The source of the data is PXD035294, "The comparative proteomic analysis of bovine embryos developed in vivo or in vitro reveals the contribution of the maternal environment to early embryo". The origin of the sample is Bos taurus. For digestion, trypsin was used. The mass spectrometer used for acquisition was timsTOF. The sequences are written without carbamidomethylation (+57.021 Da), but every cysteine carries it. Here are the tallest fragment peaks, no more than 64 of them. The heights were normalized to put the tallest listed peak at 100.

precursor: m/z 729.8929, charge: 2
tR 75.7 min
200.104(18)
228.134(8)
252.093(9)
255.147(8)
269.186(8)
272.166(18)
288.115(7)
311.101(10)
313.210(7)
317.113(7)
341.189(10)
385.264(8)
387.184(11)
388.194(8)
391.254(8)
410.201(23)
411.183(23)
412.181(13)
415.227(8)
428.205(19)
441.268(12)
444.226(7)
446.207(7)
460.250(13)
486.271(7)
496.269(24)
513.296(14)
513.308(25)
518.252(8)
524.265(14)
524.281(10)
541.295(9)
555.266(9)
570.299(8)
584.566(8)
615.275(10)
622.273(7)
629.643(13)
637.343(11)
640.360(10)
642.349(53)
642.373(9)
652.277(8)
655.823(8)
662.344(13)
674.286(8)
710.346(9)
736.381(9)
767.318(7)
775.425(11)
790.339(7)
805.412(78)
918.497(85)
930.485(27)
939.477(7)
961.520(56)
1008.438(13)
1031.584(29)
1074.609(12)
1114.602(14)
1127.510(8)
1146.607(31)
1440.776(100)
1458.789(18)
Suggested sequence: QALDILYEQLPR, probability 0.99
Theoretical neutral mass: 1457.7878 Da | Matched intensity: 44% | Cleavages seen: 8 of 11 | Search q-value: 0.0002
Assignments: b2+ = 200.104, y2-NH3+ = 255.147, y2+ = 272.166, b4-H2O+ = 410.201, b4-NH3+ = 411.183, b4+ = 428.205, a5+ = 513.296, y4+ = 513.308, b5-NH3+ = 524.265, b5+ = 541.295, b6-NH3+ = 637.343, y5+ = 642.349, y6+ = 805.412, y7+ = 918.497, y8+ = 1031.584, y9+ = 1146.607, precursor+ = 1458.789